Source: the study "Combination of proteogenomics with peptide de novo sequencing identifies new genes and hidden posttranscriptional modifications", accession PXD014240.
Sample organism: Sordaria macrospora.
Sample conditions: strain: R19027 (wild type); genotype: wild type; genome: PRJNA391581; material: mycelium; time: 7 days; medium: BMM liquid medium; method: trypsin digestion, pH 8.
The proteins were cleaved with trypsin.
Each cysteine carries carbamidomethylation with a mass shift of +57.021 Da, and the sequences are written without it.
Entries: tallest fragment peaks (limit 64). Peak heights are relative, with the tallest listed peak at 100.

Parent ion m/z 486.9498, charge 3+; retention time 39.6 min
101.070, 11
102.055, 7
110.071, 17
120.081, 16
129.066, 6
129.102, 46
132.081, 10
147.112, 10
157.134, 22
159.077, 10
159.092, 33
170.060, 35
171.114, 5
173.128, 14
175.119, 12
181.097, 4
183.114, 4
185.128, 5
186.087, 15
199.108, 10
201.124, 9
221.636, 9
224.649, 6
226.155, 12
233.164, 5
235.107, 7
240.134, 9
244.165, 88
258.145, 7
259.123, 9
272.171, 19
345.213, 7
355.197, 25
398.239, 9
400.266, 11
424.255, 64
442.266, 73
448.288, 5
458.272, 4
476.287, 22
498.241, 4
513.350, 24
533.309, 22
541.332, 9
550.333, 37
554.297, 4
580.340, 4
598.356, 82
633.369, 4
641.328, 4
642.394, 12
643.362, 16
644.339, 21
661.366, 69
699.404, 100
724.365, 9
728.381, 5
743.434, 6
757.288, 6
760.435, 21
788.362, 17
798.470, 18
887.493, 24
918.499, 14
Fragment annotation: 147.112 (y1), 244.165 (y2), 345.213 (y3), 442.266 (y4), 221.636 (y4(2+)), 541.332 (y5), 598.356 (y6), 699.404 (y7), 798.470 (y8), 476.287 (b4), 533.309 (b5), 661.366 (b6), 760.435 (b7), 918.499 (b9), 129.102 (y1-18), 226.155 (y2-18), 424.255 (y4-18), 580.340 (y6-18), 199.108 (b2-17), 458.272 (b4-18), 644.339 (b6-17), 448.288 (a4), 633.369 (a6), 159.077 (int(TG)), 171.114 (int(IG)), 173.128 (int(VT-28)), 183.114 (int(VT-18)), 186.087 (int(GQ)), 201.124 (int(VT)), 235.107 (int(SF)), 240.134 (int(VTG-18)), 258.145 (int(VTG)), 355.197 (int(TGVP)), 398.239 (int(IGQV)), 101.070 (imm. Q), 120.081 (imm. F)
Ranking:
1. KSFIGQVTGVPTPK [99%]
Modifications: none
Formula: C67H111N17O19
Monoisotopic mass: 1457.8242 Da
Error: +2.3 ppm
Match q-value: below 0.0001
Protein match: Folic acid synthesis protein FOL1 (SMACR_01662, A0A8S9A6Y9)
Species: Sordaria macrospora
Precursor neutral mass: 1457.828 Da
Likely also present: WNGFHDDAIGSTELKPR [z=4] - 175.119 (y1), 272.171 (y2), 400.266 (y3), 513.350 (y4), 642.394 (y5), 887.493 (y8)